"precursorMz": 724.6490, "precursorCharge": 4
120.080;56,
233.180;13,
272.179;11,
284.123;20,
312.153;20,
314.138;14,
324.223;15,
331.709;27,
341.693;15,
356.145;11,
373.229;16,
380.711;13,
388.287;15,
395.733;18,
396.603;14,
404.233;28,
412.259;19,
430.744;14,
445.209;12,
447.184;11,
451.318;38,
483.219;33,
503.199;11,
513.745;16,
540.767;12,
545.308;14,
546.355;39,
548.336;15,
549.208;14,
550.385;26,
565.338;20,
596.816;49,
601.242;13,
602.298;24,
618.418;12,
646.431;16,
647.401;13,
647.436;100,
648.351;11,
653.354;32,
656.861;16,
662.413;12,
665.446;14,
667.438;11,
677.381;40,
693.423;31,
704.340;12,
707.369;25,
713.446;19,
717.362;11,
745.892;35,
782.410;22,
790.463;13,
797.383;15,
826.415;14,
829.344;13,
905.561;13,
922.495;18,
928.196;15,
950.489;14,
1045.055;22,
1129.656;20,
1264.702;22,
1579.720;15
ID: (+304.21)-DGTVLC(+57.02)ELINALYPEGQAPVK(+304.21)
Confidence: high
Mods: a TMTpro tag on the N-terminus, carbamidomethylation on C6 and a TMTpro tag on K21
Chemical formula: C117[13C]14H213N27[15N]4O39S
Calculated mass: 2894.5709 Da
Precursor mass error: -1.4 ppm
Intensity explained: 30%
Backbone bonds with an ion: 7 of 20
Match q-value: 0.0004
Source protein: Transgelin-2 (TAGLN2, P37802)
Position in protein: 58-78
Protein's organism: Homo sapiens
Marked peaks:
ion	m/z
y(3)	647.436
b(4)	677.381
y(1)	451.318
int PEGQA	483.219
y(2)	550.385
y(16)-NH3 2+	1045.055
y(8)	1129.656
y(8) 2+	565.338
int PEG	284.123
a(6)	922.495
y(3) 2+	324.223
b(6)	950.489
b(5)	790.463
int YPEG	447.184

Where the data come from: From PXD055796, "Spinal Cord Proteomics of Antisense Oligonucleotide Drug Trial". Organism of origin: Homo sapiens. Urea lysis, LysC/trypsin digestion, HLB desalting, TMT labelling with a pooled internal standard per batch, high-pH reversed-phase offline fractionation, nano C18 180-min gradient, data-dependent HCD MS/MS on Orbitrap Astral. Conditions of this sample: run type: fraction series; material: spinal cord tissue; extract: high-pH reversed-phase peptide fraction; fraction: 28. Peptides were generated by digestion with trypsin. Spectra from Orbitrap Astral, fragmentation method HCD.